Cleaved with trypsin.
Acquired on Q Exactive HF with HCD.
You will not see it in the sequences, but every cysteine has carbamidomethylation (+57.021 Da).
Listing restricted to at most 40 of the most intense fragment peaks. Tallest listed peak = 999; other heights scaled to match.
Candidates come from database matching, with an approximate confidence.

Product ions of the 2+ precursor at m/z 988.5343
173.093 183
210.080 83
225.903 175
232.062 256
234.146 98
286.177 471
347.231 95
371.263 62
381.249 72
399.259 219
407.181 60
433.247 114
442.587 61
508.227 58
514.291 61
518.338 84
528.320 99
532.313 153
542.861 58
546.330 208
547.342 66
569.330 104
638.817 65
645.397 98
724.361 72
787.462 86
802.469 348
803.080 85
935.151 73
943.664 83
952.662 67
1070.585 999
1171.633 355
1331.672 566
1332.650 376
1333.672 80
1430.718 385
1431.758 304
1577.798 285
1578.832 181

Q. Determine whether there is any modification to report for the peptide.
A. No, none.

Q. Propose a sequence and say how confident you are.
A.
1. TALLFVCTPGNPTGTVLSK (firm)

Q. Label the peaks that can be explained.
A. 1070.59: y11; 1331.67: y13; 286.18: b3; 1430.72: y14; 1171.63: y12; 802.47: y8; 1577.80: y15; 399.26: b4; 546.33: b5; 173.09: b2; 569.33: internal PTGTVL; 528.32: b5-H2O; 645.40: b6; 234.15: y2; 347.23: y3; 518.34: a5; 381.25: b4-H2O; 547.34: y5; 371.26: a4; 508.23: internal FVCT

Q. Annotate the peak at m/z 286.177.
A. That peak, m/z 286.177, is b3: the first 3 residues (TAL), charge 1+.

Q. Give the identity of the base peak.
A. m/z: 1070.585 | Ion: y11 | Description: the last 11 residues (PGNPTGTVLSK), charge 1+